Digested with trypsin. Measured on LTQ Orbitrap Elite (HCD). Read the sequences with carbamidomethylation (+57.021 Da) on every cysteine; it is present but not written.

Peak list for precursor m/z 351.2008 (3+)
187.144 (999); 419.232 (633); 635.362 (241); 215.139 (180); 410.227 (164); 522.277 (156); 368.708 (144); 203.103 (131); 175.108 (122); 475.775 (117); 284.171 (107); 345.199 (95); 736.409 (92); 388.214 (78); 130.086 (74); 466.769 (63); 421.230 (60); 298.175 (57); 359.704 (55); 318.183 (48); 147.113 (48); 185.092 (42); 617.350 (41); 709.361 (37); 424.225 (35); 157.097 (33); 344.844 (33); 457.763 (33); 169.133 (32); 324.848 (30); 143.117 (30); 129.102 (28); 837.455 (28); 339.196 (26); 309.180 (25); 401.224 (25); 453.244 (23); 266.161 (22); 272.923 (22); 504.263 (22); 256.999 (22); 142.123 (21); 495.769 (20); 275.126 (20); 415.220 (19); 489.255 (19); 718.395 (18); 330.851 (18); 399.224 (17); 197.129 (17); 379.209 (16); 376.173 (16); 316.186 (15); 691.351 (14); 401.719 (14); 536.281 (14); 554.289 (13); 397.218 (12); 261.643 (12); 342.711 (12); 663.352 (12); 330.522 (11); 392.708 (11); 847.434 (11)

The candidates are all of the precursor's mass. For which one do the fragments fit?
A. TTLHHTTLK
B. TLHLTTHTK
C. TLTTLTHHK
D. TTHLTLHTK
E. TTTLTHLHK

TLTTLTHHK (C).

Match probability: 99%
What each peak is:
y1-H2O 129.102
y1-NH3 130.086
y1 147.113
internal TT-CO 175.108
internal TT-H2O 185.092
a2 187.144
b2-H2O 197.129
internal TT 203.103
b2 215.139
y4 2+ 261.643
y2-H2O 266.161
internal HH 275.126
y2 284.171
b3-H2O 298.175
y5-H2O 2+ 309.180
b3 316.186
y5 2+ 318.183
precursor-H2O 3+ 345.199
y6-H2O 2+ 359.704
y6 2+ 368.708
internal THH 376.173
b4-H2O 399.224
y7-H2O 2+ 410.227
y7 2+ 419.232
y3 421.230
b8 2+ 453.244
y8-H2O 2+ 466.769
y8 2+ 475.775
internal LTHH 489.255
y4-H2O 504.263
y4 522.277
y5-H2O 617.350
y5 635.362
y6-H2O 718.395
y6 736.409
y7 837.455